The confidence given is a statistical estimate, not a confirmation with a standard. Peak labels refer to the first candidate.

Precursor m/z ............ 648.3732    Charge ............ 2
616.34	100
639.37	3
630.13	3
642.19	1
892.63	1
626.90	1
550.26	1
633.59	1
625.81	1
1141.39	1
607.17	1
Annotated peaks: -
Peptide candidates: no confident match
Measured neutral mass: 1294.732 Da

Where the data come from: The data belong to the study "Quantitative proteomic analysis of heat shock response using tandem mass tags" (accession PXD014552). The biological material was derived from Saccharomyces cerevisiae. Conditions of this sample: run type: fraction series; method: TMT 2-plex, multinotch SPS-MS3, Orbitrap Fusion; fraction: fraction 2. Low-resolution MS/MS; allow 0.5 m/z on fragment masses.